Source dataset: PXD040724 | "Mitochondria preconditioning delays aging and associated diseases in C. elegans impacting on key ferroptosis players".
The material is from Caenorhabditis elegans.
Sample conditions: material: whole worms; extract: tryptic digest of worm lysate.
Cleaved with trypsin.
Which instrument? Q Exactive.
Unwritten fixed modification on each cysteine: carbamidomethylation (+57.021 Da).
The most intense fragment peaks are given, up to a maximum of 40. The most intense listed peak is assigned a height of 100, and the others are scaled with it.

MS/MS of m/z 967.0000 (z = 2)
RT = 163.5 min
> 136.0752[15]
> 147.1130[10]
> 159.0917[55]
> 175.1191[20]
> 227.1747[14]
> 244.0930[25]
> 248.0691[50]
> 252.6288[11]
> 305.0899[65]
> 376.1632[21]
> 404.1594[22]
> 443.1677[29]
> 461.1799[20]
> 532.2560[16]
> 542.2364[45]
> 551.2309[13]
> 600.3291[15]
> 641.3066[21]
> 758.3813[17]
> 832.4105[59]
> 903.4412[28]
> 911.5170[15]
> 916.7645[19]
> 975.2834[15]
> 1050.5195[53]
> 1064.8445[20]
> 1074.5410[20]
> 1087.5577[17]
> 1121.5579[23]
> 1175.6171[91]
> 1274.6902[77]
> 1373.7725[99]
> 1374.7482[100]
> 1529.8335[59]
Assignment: SCGVGVVVTIDDIEAAVTK, confident
Theoretical neutral mass: 1931.9874 Da; Error: -1.0 ppm; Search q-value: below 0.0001; Organism: Caenorhabditis elegans; Order not shown by the fragments: S1-C2, T9-D11, D12-T18
Assignments: 147.11 (y1+); 1175.62 (y11+); 1274.69 (y12+); 1373.77 (y13+); 1529.83 (y15+); 248.07 (b2+); 305.09 (b3+); 404.16 (b4+); 461.18 (b5+); 758.38 (b8+); 1087.56 (b11+); 600.33 (y6-H2O+); 443.17 (b5-H2O+); 542.24 (b6-H2O+); 641.31 (b7-H2O+); 376.16 (a4+)